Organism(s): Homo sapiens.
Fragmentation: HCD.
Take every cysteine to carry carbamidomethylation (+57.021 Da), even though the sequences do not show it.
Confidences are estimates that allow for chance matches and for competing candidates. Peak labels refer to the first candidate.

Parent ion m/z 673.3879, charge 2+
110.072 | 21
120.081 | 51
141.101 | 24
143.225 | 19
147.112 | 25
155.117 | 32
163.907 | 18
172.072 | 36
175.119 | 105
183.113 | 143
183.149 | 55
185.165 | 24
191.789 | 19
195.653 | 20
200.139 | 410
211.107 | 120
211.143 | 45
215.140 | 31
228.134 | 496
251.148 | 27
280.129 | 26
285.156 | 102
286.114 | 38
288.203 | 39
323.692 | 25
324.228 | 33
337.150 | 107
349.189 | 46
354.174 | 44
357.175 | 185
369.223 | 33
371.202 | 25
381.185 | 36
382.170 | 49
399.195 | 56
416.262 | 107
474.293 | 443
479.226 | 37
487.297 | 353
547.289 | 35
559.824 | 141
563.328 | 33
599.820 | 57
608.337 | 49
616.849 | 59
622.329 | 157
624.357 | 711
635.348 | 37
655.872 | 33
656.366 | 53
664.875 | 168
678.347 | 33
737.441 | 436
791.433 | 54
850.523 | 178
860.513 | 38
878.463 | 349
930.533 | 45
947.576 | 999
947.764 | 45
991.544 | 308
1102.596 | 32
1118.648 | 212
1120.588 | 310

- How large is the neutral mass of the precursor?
  Take the m/z, subtract 1.00728, multiply what remains by 2, and you get 1344.761 Da.

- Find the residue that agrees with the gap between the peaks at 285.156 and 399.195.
  The gap is 114.039, which matches asparagine (N), residue mass 114.043.

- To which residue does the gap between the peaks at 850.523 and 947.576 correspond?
  A difference of 97.053 is observed; it matches proline (P), residue mass 97.053.

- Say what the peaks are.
  175.119 = y1+ +R; 288.203 = y2+ +L; 416.262 = y3+ +Q; 487.297 = y4+ +A; 624.357 = y5+ +H; 737.441 = y6+ +L; 369.223 = y6++; 850.523 = y7+ +L; 947.576 = y8+ +P; 474.293 = y8++; 1118.648 = y10+ +GN; 559.824 = y10++; 616.849 = y11++ +N; 228.134 = b2+ +LN; 285.156 = b3+ +G; 399.195 = b4+ +N; 608.337 = y11-NH3++; 211.107 = b2-NH3+; 381.185 = b4-H2O+; 382.170 = b4-NH3+; 479.226 = b5-NH3+; 200.139 = a2+; 371.202 = a4+; 664.875 = precursor-NH3++; 172.072 = int NG; 183.149 = int PL-CO; 211.143 = int PL; 251.148 = int LH; 286.114 = int NGN; 324.228 = int PLL; 110.072 = imm(H)

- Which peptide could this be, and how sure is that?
  LNGNPLLHAQLR 99%

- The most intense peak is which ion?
  m/z 947.576 represents y8+, namely the last 8 residues (PLLHAQLR), charge 1+.